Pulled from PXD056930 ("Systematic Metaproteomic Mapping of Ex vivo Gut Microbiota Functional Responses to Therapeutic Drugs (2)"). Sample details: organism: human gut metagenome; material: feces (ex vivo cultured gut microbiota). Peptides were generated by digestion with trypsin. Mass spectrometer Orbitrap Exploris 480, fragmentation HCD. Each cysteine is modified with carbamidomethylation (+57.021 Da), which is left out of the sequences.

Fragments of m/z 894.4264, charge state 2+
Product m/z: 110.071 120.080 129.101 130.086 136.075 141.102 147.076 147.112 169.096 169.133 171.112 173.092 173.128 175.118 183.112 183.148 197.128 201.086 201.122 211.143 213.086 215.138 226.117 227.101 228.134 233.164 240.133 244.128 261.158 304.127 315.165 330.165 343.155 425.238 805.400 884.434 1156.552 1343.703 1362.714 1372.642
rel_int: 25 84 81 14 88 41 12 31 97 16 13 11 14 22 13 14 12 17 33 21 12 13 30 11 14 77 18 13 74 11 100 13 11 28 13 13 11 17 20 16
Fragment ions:
120.080: imm F
136.075: imm Y
147.076: y2
226.117: int. PAG
233.164: a2
261.158: b2
315.165: y4
1156.552: b9
1372.642: b11
Possible identities:
1) LFIDNFDKYTDTPAGA | 75%
Measured neutral mass: 1786.838 Da